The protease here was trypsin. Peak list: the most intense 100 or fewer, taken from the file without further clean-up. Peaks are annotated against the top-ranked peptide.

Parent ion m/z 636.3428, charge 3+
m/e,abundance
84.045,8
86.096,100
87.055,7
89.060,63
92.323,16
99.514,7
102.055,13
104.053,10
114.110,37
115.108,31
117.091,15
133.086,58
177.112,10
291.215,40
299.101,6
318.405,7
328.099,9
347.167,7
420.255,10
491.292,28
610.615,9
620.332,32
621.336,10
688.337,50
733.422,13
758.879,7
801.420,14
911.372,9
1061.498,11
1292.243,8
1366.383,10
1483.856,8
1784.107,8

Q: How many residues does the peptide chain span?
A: 14 residues in total.

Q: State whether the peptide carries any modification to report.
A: Reportable modification: yes; an iTRAQ 4-plex tag on the N-terminus and an iTRAQ 4-plex tag on K14.

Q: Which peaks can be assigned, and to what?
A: immonium L/I = 86.096 | b5 = 688.337 | y1 = 291.215 | reporter ion = 114.110 | y4 = 620.332 | reporter ion = 115.108 | y3 = 491.292 | b6 = 801.420 | y5 = 733.422 | immonium E = 102.055 | b8 = 1061.498 | y4 iso1 = 621.336 | y2 = 420.255 | immonium M = 104.053 | immonium E-H2O = 84.045 | immonium N = 87.055 | b2 = 347.167

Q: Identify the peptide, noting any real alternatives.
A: [+144.1021]-SDLNNLMELLEAEK[+144.1021] (0.99)